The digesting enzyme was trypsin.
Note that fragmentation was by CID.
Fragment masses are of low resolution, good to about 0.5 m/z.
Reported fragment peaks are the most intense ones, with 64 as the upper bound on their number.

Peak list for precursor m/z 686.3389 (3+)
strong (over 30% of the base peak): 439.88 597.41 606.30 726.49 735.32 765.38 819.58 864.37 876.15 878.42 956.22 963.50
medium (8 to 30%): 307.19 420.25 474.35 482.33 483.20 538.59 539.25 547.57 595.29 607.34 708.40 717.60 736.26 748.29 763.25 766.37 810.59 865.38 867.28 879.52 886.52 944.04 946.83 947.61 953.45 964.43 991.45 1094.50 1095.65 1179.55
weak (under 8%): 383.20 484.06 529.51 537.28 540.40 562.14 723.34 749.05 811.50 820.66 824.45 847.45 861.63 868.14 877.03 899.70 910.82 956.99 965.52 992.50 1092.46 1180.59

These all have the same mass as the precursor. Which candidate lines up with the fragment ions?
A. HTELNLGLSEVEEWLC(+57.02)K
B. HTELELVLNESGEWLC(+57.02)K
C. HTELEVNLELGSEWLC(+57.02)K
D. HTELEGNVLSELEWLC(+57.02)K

A = HTELNLGLSEVEEWLC(+57.02)K.

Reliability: very strong, 99%
Annotation:
m/z 876.15: b15(2+)
m/z 956.22: b16(2+)
m/z 864.37: y6
m/z 819.58: b14(2+)
m/z 606.30: y4
m/z 726.49: b13(2+)
m/z 878.42: b8
m/z 597.41: b11(2+)
m/z 765.38: b7
m/z 735.32: y5
m/z 963.50: y7
m/z 439.88: b8(2+)
m/z 748.29: b7-NH3
m/z 307.19: y2
m/z 420.25: y3
m/z 865.38: y6 13C
m/z 810.59: b14-H2O(2+)
m/z 1094.50: b10
m/z 879.52: b8 13C
m/z 474.35: b9-H2O(2+)
m/z 539.25: b10-NH3(2+) or b10-H2O(2+)
m/z 607.34: y4 13C
m/z 708.40: b6
m/z 483.20: b9(2+)
m/z 964.43: y7 13C
m/z 595.29: b5
m/z 482.33: y7(2+)
m/z 1095.65: b10 13C
m/z 766.37: b7 13C
m/z 736.26: y5 13C
m/z 1179.55: y9
m/z 1092.46: y8
m/z 965.52: b9
m/z 383.20: b7(2+)
m/z 1180.59: y9 13C
m/z 847.45: y6-NH3